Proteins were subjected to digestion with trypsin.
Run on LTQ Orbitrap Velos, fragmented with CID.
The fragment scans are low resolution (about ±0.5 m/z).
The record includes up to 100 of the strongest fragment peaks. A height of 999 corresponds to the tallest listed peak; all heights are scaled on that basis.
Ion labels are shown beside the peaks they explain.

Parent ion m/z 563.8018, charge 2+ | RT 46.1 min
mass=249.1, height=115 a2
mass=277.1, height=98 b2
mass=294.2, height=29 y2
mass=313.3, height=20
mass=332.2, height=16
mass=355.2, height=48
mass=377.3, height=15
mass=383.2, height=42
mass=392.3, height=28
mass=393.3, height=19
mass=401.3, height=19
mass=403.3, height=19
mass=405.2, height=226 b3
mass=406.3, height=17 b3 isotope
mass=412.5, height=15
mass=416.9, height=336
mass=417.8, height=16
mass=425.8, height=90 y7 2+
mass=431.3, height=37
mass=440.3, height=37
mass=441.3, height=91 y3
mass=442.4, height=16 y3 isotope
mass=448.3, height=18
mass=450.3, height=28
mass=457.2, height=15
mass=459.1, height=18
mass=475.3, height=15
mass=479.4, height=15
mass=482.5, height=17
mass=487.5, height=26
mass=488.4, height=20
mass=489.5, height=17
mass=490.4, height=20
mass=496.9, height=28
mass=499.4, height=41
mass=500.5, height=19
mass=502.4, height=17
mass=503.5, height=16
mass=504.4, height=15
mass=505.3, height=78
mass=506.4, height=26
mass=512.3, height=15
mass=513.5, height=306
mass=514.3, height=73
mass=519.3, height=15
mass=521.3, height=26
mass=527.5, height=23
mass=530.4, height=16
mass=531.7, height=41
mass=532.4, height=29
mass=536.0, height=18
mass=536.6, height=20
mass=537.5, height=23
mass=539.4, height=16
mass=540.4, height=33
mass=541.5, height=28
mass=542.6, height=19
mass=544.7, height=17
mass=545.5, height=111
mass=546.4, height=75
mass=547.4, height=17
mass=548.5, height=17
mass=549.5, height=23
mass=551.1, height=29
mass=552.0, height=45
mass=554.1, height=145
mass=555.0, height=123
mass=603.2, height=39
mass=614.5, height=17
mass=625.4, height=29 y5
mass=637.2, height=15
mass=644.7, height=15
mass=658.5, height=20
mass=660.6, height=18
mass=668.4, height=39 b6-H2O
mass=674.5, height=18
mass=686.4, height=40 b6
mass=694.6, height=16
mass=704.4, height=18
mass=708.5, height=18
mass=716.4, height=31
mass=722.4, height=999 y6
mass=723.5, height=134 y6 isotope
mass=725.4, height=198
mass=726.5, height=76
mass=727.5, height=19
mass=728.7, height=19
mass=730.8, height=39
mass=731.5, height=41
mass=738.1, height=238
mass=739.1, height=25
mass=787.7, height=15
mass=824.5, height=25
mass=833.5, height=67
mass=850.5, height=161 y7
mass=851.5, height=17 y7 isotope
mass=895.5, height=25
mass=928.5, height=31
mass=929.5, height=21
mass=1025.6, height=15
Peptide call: YLQPAIM[+15.9949]FK
Confidence: secure
Modifications: oxidation on M7 | Cleavages seen: 5 of 8 | Order not shown by the fragments: Y1-L2, A5-I6, F8-K9